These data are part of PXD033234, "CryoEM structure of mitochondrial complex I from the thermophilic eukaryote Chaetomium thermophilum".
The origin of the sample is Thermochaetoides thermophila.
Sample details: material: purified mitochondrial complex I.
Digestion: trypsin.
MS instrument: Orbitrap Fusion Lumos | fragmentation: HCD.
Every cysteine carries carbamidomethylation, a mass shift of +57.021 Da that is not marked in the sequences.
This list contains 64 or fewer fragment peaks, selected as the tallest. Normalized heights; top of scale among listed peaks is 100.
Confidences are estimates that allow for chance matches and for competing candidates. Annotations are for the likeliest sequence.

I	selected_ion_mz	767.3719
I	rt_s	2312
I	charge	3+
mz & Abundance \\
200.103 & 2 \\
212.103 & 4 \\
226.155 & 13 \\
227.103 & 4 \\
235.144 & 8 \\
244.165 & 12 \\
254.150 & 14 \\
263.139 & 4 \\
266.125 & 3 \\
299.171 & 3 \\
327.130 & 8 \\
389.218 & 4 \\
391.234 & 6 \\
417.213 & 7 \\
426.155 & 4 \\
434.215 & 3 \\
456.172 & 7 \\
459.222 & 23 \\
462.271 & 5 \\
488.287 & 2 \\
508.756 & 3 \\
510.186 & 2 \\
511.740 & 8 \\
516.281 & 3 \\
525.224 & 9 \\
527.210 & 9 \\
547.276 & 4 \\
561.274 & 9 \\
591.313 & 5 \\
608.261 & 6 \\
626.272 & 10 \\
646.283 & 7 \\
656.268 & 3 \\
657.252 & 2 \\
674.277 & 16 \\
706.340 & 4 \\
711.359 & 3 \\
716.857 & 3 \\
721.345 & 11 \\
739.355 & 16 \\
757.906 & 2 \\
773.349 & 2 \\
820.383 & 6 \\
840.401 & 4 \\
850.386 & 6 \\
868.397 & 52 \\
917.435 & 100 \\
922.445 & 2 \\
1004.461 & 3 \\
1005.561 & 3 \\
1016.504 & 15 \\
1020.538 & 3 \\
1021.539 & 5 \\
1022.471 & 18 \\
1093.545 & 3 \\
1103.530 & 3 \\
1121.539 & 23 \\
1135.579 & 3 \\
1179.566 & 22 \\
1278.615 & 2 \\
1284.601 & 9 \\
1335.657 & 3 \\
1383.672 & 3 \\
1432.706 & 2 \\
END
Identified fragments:
244.165,y2 +PK
391.234,y3 +F
462.271,y4 +A
591.313,y5 +E
706.340,y6 +D
820.383,y7 +N
917.435,y8 +P
459.222,y8 2+
1016.504,y9 +V
508.756,y9 2+
1179.566,y10 +Y
1335.657,y12 +GV
1432.706,y13 +P
716.857,y13 2+
266.125,b3 +AGH
426.155,b4 +C
525.224,b5 +V
626.272,b6 +T
739.355,b7 +I
868.397,b8 +E
1022.471,b10 +PG
511.740,b10 2+
1121.539,b11 +V
561.274,b11 2+
1284.601,b12 +Y
1383.672,b13 +V
226.155,y2-H2O
608.261,b6-H2O
721.345,b7-H2O
850.386,b8-H2O
1004.461,b10-H2O
1103.530,b11-H2O
711.359,a7
840.401,a8
1093.545,a11
212.103,internal PN
227.103,internal EP
235.144,internal VY-CO
254.150,internal PGV
263.139,internal VY
327.130,internal PND
417.213,internal PGVY
456.172,internal PNDE
516.281,internal PGVYV
527.210,internal PNDEA
674.277,internal PNDEAF
Plausible peptides:
#1 AGHCVTIEPGVYVPNDEAFPK, probability 99%
Mods: only the fixed ones
Monoisotopic mass: 2299.0943 Da
Precursor mass error: -0.2 ppm
Share of listed intensity explained: 90%
Cleavages seen: 17 of 20
Source protein: Xaa-Pro aminopeptidase (CTHT_0040650, G0SA15)
Location: 429-449
Organism: Chaetomium thermophilum
Measured neutral mass: 2299.094 Da
Stretches of unproven order: A1-H3, P20-K21